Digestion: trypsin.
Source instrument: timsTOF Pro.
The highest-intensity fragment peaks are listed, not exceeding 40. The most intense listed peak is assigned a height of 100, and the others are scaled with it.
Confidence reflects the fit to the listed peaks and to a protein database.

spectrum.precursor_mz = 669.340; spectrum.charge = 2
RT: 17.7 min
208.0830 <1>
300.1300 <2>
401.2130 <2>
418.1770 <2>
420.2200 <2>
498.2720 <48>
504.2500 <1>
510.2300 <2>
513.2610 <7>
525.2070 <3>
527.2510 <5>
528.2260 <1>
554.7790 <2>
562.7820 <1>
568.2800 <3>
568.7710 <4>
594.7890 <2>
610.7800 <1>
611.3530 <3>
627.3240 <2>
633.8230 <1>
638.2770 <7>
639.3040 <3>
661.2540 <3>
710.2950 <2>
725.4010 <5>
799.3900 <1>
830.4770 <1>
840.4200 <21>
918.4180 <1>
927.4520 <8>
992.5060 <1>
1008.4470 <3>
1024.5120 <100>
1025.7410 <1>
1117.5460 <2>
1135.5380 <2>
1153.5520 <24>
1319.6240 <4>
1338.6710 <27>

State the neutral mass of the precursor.
1336.665 Da, the result of (m/z minus 1.00728) times 2.

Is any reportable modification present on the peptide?
None.

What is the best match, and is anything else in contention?
ALEPSDNLPPER (high, 99%)

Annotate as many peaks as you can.
* 401.2130 = y3
* 498.2720 = y4
* 611.3530 = y5
* 725.4010 = y6
* 927.4520 = y8
* 1024.5120 = y9
* 1153.5520 = y10
* 633.8230 = y11^2+
* 840.4200 = b8
* 504.2500 = y9-NH3^2+
* 1135.5380 = y10-H2O
* 568.2800 = y10-H2O^2+
* 568.7710 = y10-NH3^2+
* 710.2950 = b7-NH3
* 527.2510 = internal-PSDNL